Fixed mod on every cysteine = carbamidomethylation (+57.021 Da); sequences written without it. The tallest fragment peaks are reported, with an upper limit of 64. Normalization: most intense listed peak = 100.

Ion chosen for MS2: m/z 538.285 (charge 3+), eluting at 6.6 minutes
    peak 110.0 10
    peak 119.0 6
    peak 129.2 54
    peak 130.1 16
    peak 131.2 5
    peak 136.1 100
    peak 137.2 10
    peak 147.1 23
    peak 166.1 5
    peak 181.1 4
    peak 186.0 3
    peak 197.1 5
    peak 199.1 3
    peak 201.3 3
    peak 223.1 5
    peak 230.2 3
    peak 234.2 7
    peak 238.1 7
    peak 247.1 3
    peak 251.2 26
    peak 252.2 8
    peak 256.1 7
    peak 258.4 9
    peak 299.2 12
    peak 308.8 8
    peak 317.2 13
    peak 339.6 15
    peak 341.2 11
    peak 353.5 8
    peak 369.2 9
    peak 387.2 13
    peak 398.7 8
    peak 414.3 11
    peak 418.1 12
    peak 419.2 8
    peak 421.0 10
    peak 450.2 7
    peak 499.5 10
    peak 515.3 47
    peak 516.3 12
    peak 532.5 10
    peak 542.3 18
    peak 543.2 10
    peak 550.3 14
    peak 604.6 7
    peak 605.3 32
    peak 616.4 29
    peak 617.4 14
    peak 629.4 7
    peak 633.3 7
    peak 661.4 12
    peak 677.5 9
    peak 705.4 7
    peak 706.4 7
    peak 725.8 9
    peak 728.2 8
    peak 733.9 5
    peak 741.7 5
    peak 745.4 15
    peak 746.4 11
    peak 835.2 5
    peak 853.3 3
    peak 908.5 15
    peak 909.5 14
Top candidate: YKLHYYETPTGIK (prob. 99%)
Formula: C77H113N17O21
Calculated mass: 1611.8297 Da
Explained intensity: 53%
Backbone bonds with an ion: 9 of 12
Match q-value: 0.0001
Precursor neutral mass: 1611.833 Da
Order not fixed by the main ion series: Y1-K2, L3-H4, P9-T10
Ion assignments:
- 110.0: immonium H
- 129.2: y1-H2O+
- 136.1: immonium Y
- 147.1: y1+
- 258.4: y5++
- 308.8: y6++
- 317.2: y3+
- 387.2: b3-H2O+
- 499.5: b7++
- 515.3: y5+
- 516.3: y5+ iso1
- 532.5: prec-H2O+++
- 542.3: b4+
- 616.4: y6+
- 617.4: y6+ iso1
- 661.4: y11++
- 677.5: b11++
- 705.4: b5+
- 733.9: b12++
- 745.4: y7+
- 908.5: y8+

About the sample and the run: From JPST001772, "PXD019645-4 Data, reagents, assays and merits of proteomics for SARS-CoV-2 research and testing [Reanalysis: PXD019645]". Digestion: trypsin. Measurements were performed with Orbitrap Fusion Lumos as the instrument. Fragments were measured at unit resolution, so match them within 0.5 m/z.